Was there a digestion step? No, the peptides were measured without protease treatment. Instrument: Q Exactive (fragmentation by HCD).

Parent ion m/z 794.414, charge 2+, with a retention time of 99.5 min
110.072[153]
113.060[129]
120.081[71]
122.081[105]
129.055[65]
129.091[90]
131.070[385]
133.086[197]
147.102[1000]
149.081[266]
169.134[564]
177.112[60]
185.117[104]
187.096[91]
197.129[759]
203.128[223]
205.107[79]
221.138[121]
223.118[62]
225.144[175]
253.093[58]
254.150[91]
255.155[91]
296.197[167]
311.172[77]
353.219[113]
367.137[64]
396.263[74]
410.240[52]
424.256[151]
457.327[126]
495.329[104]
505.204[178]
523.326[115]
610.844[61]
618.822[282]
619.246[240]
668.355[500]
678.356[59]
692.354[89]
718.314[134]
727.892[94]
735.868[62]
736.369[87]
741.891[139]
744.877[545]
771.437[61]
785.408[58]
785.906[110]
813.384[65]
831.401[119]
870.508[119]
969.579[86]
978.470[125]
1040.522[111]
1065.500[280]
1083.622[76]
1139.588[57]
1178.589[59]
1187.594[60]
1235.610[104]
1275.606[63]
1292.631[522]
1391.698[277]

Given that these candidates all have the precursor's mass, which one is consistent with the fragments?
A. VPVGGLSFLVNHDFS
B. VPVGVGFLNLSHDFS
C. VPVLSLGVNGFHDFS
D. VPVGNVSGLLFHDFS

Candidate A. Ion types: b and y; matched: 22 for A, 12 for B, 10 for C and 12 for D.

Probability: 0.99
Matched peaks: imm(H) at 110.072; imm(F) at 120.081; a2 at 169.134; b2 at 197.129; internal HD at 253.093; internal PVG at 254.150; b3 at 296.197; internal PVGG at 311.172; b4 at 353.219; internal NHD at 367.137; b5 at 410.240; internal PVGGL at 424.256; a6 at 495.329; y4 at 505.204; b6 at 523.326; b12++ at 610.844; y5 at 619.246; b13++ at 668.355; y6 at 718.314; y14-H2O++ at 735.868; y14-NH3++ at 736.369; b14++ at 741.891; y14++ at 744.877; p-H2O++ at 785.408; p-NH3++ at 785.906; y7-H2O at 813.384; y7 at 831.401; b9 at 870.508; b10 at 969.579; y8 at 978.470; y9 at 1065.500; b11 at 1083.622; y10 at 1178.589; y11 at 1235.610; y12-NH3 at 1275.606; y12 at 1292.631; y13 at 1391.698